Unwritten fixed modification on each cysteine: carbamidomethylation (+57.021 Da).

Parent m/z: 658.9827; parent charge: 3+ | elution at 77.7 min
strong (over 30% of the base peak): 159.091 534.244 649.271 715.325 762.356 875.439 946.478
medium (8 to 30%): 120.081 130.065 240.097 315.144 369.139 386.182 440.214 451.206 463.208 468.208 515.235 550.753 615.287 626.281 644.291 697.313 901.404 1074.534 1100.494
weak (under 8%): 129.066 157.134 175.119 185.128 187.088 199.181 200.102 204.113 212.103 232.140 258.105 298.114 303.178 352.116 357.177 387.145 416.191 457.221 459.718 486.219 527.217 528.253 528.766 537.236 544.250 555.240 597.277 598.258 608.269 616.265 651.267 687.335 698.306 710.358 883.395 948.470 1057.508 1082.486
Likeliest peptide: EQEVSAAWQALLDACAGR
Certainty: confident
Formula: C83H131N25O29S
Calculated monoisotopic mass: 1973.9265 Da
Precursor mass error: -0.1 ppm
Matched intensity: 81%
Taxon: Homo sapiens
Labelled peaks:
  129.066 internal AG
  157.134 internal AL-28
  159.091 imm W
  175.119 y1
  185.128 internal AL
  200.102 internal QA
  232.140 y2
  240.097 b2-18
  258.105 b2
  303.178 y3
  315.144 internal WQ
  357.177 internal QEV
  369.139 b3-18
  386.182 internal AWQ
  416.191 internal SAAW
  457.221 internal AAWQ
  463.208 y4
  468.208 b4-18
  486.219 b4
  528.766 y10-18^2
  534.244 y5
  555.240 b5-18
  626.281 b6-18
  644.291 b6
  649.271 y6
  697.313 b7-18
  715.325 b7
  762.356 y7
  875.439 y8
  883.395 b8-18
  901.404 b8
  946.478 y9
  1057.508 y10-17
  1074.534 y10
  1082.486 b10-18
  1100.494 b10

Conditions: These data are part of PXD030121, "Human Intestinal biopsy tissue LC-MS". The biological material was derived from Homo sapiens. Sample conditions: material: colon biopsy tissue; clinical group: severe ulcerative colitis; treatment: none (no infliximab history). The sample was digested using trypsin. Instrument = Orbitrap Exploris 480; fragmentation = HCD.